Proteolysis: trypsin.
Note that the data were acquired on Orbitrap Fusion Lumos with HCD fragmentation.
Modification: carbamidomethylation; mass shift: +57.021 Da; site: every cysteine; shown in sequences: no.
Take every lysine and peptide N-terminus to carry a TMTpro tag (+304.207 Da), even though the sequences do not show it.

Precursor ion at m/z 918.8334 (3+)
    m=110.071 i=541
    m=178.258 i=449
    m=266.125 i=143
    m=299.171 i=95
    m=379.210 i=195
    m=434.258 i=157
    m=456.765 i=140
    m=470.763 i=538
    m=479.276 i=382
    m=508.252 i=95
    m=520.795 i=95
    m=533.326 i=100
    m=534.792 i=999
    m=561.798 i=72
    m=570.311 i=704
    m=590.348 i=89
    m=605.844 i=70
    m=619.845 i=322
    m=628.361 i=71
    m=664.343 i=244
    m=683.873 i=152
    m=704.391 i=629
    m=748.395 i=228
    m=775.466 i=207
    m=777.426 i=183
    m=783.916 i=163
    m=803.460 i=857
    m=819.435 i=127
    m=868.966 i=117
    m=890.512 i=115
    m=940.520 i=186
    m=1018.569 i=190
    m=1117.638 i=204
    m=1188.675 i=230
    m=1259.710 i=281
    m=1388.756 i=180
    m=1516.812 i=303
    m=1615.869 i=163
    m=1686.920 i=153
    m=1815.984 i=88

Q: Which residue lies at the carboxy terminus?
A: Phenylalanine, i.e. F.

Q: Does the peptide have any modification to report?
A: No, none.

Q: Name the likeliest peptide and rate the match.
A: EVGNVHQAVQEAAVQLLGVEGRF
Confidence in the match: near certain
Other contenders: none

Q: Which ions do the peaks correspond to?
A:
534.792 → b7++
803.460 → b5
570.311 → b8++
704.391 → b4
110.071 → H immonium
470.763 → b6++
619.845 → b9++
1516.812 → y14
1259.710 → y12
664.343 → y6
1188.675 → y11
748.395 → b11++
775.466 → a5
1117.638 → y10
379.210 → y3
1018.569 → y9
940.520 → b6
777.426 → y7
1388.756 → y13
1615.869 → y15
783.916 → b12++
434.258 → b1
1686.920 → y16
683.873 → b10++
266.125 → internal-HQ
819.435 → b13++
868.966 → b14++
890.512 → y8
533.326 → b2
299.171 → internal-QAV
508.252 → y4
590.348 → b3
561.798 → b8-NH3++

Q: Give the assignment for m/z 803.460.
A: Peak m/z 803.460 -> b5: the first 5 residues (EVGNV), charge 1+.

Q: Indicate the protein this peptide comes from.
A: Phenylalanine--tRNA ligase, mitochondrial (Fars2, Q99M01), residues 429 to 451.